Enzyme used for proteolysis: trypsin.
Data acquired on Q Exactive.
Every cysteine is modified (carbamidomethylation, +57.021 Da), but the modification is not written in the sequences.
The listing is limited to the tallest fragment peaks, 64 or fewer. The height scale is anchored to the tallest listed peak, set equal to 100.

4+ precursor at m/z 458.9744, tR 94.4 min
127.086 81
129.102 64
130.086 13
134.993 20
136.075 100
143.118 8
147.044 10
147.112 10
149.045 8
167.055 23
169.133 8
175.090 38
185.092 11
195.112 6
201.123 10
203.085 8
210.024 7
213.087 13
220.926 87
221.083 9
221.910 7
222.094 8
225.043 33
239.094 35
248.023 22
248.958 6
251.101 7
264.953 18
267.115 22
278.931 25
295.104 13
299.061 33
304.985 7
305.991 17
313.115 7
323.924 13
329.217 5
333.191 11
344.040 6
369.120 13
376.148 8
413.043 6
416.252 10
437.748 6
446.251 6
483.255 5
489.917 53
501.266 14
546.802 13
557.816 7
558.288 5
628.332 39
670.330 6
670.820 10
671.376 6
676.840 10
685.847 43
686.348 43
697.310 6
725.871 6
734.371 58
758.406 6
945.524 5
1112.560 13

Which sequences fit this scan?
AMYPDYFAKREQWK
Confidence in the match: confident, 99%

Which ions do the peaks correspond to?
129.102 = y1-18 | 130.086 = y1-17 | 136.075 = imm. Y | 147.112 = y1 | 175.090 = a2 | 203.085 = b2 | 333.191 = y2 | 376.148 = internal YPD | 437.748 = y6^2+ | 489.917 = y11^3+ | 546.802 = y8^2+ | 628.332 = y9^2+ | 676.840 = y10-18^2+ | 685.847 = y10^2+ | 686.348 = y10^2+ 13C | 734.371 = y11^2+ | 945.524 = y7

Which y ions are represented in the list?
y1, y2, y6, y7, y8, y9, y10 and y11.

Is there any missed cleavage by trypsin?
2 skipped, after K9 and R10.

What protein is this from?
NADH dehydrogenase [ubiquinone] 1 beta subcomplex subunit 9 (NDUFB9, Q9Y6M9, Homo sapiens), residues 113 to 126.

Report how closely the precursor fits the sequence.
The calculated m/z equals 458.9752; accordingly, the error equals -1.7 ppm.